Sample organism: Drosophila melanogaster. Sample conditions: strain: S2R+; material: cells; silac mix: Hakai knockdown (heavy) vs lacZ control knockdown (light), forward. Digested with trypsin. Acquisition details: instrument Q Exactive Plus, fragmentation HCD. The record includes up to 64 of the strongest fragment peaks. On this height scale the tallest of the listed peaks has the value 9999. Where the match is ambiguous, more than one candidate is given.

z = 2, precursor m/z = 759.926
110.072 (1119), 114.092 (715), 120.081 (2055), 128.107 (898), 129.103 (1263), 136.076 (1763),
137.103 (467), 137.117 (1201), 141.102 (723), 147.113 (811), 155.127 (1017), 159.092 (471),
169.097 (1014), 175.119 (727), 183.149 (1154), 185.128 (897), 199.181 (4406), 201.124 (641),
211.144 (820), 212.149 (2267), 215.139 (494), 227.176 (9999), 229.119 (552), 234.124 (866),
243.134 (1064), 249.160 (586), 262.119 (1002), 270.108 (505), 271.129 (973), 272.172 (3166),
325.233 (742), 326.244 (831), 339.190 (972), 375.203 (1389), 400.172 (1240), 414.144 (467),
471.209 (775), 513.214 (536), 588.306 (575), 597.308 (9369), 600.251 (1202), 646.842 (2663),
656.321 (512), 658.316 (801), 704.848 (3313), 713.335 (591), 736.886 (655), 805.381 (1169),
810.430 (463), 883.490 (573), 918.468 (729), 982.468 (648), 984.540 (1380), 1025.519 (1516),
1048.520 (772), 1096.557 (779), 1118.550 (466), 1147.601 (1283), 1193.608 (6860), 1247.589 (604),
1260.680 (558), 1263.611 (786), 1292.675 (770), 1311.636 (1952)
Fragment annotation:
155.127: y1 +K(+8)
212.149: y2 +G
325.233: y3 +I
810.430: y7
1025.519: y9 +SQ
1096.557: y10 +A
1193.608: y11 +P
597.308: y11^2
1292.675: y12 +V
646.842: y12^2
227.176: b2 +LI
326.244: b3 +V
137.117: y1-H2O
588.306: y11-H2O^2
199.181: a2
141.102: int PA-CO
169.097: int PA
201.124: int SL
414.144: int QC(nem)G
Proposed peptide: LIVPASQC(nem)GSLIGK(+8)
Confidence: 99%
Elemental formula: C61[13C]6H115N15[15N]2O20S
Bonds covered: 8 of 13
Organism: Drosophila melanogaster
Observed mass: 1517.837 Da
Stretches of unproven order: S6-Q7, C8-L11